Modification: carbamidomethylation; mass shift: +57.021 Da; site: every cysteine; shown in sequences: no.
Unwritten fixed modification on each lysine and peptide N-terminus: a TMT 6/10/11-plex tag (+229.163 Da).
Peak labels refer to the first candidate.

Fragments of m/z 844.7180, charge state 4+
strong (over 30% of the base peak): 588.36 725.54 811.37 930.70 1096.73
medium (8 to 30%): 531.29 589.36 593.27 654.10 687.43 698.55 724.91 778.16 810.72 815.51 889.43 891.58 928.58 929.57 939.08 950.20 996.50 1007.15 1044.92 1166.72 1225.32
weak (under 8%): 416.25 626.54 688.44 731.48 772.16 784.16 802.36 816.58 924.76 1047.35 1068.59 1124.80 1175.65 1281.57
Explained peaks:
- y4, 416.25
- y5, 531.29
- y6, 588.36
- y7, 687.43
- y8, 815.51
- y9, 928.58
- y26(3+), 1007.15
- b9(2+), 654.10
- b13(2+), 996.50
- b16(2+), 1124.80
- b19(2+), 1281.57
- y6 13C, 589.36
- y7 13C, 688.44
- y8 13C, 816.58
- y9 13C, 929.57
Putative IDs: {"QQIETYGQEIKVDTVGTVLQVGDGIAR": "90%"}
Formula: C142[13C]8H249N37[15N]2O48; Calculated mass: 3374.8451 Da; Error: -0.7 ppm; Intensity explained: 28%; Cleavages seen: 10 of 26; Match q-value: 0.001; Protein match: ATPase F1/V1/A1 complex alpha/beta subunit N-terminal domain-containing protein (PCAL00307_LOCUS3407, A0A7S4E463); Taxon: Pelagomonas calceolata; Neutral mass: 3374.843 Da; Order taken from the database: Q2-E9, I10-D13, T14-G16, T17-V18, G24-R27

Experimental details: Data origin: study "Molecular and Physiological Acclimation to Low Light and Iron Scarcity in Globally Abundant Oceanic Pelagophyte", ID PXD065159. Organism of origin: Pelagomonas calceolata. Experimental condition: strain: CCMP1756; material: cells; medium: Aquil synthetic seawater; mixed conditions: iron replete, deplete and resupply at high and low light, day and night, plus pooled reference; fraction: 10. Proteins were digested with trypsin. Fragmentation: CID; instrument: LTQ Orbitrap Velos. Expect fragment mass errors of up to 0.5 m/z.